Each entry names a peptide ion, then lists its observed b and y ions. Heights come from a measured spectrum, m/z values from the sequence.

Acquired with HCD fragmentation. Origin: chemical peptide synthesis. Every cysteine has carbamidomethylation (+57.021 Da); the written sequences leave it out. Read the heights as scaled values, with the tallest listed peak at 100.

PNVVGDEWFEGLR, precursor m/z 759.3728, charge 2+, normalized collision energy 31
```text
175.119 ... 6% "y1"
212.103 ... 100% "b2"
288.203 ... 1% "y2"
311.171 ... 76% "b3"
345.224 ... 13% "y3"
410.240 ... 10% "b4"
467.261 ... 1% "b5"
474.267 ... 5% "y4"
582.288 ... 2% "b6"
604.291 ... 2% "y10++"
621.336 ... 9% "y5"
807.415 ... 15% "y6"
936.457 ... 22% "y7"
1051.484 ... 12% "y8"
1108.506 ... 94% "y9"
1207.574 ... 63% "y10"
1306.643 ... 24% "y11"
1420.686 ... 13% "y12"
```

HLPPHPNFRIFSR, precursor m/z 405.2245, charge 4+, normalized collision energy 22
```text
251.150 ... 15% "b2"
291.661 ... 23% "b5++"
346.194 ... 34% "y8+++"
391.881 ... 4% "y9+++"
413.240 ... 2% "y6++"
424.232 ... 2% "y10+++"
445.256 ... 19% "b4"
456.583 ... 43% "y11+++"
470.262 ... 6% "y7++"
494.277 ... 6% "y12+++"
518.788 ... 100% "y8++"
582.315 ... 7% "b5"
587.317 ... 5% "y9++"
635.844 ... 7% "y10++"
```

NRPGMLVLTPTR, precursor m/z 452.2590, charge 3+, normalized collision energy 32
```text
175.119 ... 18% "y1"
187.113 ... 12% "y3++"
237.637 ... 4% "y4++"
271.151 ... 7% "b2"
276.167 ... 5% "y2"
278.637 ... 2% "b5++"
335.179 ... 7% "b6++"
373.219 ... 67% "y3"
384.713 ... 7% "b7++"
425.226 ... 16% "b4"
474.267 ... 74% "y4"
491.779 ... 2% "b9++"
556.266 ... 75% "b5"
587.351 ... 98% "y5"
669.350 ... 100% "b6"
686.420 ... 25% "y6"
768.419 ... 47% "b7"
799.504 ... 4% "y7"
881.503 ... 5% "b8"
```

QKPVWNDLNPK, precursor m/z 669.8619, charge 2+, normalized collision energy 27
```text
147.113 ... 3% "y1"
244.166 ... 17% "y2"
257.161 ... 2% "b2"
358.208 ... 3% "y3"
471.293 ... 8% "y4"
541.785 ... 26% "y9++"
586.320 ... 2% "y5"
605.833 ... 4% "y10++"
700.362 ... 9% "y6"
868.431 ... 1% "b7"
886.442 ... 20% "y7"
985.510 ... 4% "y8"
1082.563 ... 100% "y9"
1095.558 ... 2% "b9"
```

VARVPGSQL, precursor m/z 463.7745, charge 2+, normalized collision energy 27
```text
132.102 ... 36% "y1"
171.113 ... 11% "b2"
260.160 ... 13% "y2"
262.171 ... 3% "b5++"
290.682 ... 11% "b6++"
327.214 ... 25% "b3"
334.198 ... 29% "b7++"
347.193 ... 4% "y3"
398.227 ... 63% "b8++"
426.282 ... 79% "b4"
501.267 ... 42% "y5"
523.335 ... 7% "b5"
580.357 ... 58% "b6"
600.335 ... 5% "y6"
667.389 ... 99% "b7"
756.436 ... 20% "y7"
795.447 ... 100% "b8"
827.473 ... 14% "y8"
```